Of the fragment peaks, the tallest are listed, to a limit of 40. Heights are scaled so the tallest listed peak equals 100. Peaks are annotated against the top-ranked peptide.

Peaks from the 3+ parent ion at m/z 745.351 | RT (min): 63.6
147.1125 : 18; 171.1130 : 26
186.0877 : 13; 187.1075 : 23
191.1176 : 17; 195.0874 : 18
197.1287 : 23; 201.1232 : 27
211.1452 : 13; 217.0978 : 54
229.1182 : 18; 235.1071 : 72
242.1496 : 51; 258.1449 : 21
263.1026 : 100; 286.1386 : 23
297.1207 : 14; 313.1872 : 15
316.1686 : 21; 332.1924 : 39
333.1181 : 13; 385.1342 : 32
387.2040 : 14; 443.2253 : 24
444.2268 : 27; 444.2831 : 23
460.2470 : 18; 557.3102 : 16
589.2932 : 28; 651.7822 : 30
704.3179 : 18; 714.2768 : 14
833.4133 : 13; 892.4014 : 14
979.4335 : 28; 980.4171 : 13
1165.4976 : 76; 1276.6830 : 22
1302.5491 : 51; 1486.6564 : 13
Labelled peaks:
* 147.1125 = y1
* 171.1130 = internal LG
* 186.0877 = internal QG
* 195.0874 = internal HG
* 201.1232 = internal DL-CO
* 229.1182 = internal DL
* 235.1071 = a2
* 242.1496 = internal LGA
* 258.1449 = y2-NH3
* 263.1026 = b2
* 286.1386 = internal DLG
* 316.1686 = internal ALM
* 332.1924 = y3
* 387.2040 = internal ALMA
* 443.2253 = y4-NH3
* 460.2470 = y4
* 589.2932 = y5
* 651.7822 = y12++
* 704.3179 = y6
* 892.4014 = y8
* 979.4335 = y9
* 1165.4976 = y11
* 1302.5491 = y12
* 1486.6564 = y14
Suggested sequence: FDLGALMALHGESSTDEQGQK 99%
PTMs: none; Formula: C94H148N26O35S; Monoisotopic mass: 2233.0321 Da; Explained intensity: 70%; Cleavages seen: 11 of 20; Taxon: Madurella mycetomatis; Order not shown by the fragments: F1-D2, L3-M7, A8-L9, G11-E12, S14-T15, G19-Q20

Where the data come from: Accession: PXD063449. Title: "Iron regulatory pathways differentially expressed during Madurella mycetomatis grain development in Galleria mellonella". The sample under study is from Madurella mycetomatis. Recorded for this sample: strain: MM55; material: mycelia; treatment: iron limitation; time: 7 days; medium: iron-deplete yeast nitrogen base with glucose and glutamine, pH 6.5; extract: SDS lysate, FASP tryptic digest. The proteins were cleaved with trypsin. The fragmentation method was HCD, and the measurements were made on Q Exactive.